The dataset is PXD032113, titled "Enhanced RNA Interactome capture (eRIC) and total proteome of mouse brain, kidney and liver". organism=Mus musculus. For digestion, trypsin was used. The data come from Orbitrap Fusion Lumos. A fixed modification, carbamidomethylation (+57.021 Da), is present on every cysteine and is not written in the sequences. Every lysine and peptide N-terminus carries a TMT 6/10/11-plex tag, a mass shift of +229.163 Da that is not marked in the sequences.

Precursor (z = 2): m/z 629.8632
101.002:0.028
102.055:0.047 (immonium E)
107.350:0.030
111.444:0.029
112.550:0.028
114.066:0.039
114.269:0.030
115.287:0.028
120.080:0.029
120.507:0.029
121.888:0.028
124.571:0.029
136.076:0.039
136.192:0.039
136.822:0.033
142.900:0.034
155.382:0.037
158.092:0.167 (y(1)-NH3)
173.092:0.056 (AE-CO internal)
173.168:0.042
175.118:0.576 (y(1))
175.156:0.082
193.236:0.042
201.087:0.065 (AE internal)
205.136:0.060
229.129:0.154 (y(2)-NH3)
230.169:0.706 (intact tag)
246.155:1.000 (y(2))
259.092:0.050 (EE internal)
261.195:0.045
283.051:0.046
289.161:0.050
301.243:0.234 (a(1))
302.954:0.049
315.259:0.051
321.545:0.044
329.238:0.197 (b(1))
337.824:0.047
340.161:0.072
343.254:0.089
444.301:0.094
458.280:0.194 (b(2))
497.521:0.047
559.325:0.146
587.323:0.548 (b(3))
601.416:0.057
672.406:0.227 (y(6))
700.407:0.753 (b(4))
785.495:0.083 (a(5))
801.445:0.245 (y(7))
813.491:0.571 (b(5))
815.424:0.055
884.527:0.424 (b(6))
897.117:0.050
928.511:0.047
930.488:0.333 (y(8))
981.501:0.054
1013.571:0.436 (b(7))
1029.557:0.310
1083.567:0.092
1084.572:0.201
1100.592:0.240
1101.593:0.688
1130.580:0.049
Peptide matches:
#1 VEELLAEAR | confident, 99%
Calculated mass: 1257.7132 Da
Intensity explained: 68%
Bonds covered: 8 of 8
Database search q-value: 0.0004
Observed mass: 1257.712 Da
Order not shown by the fragments: none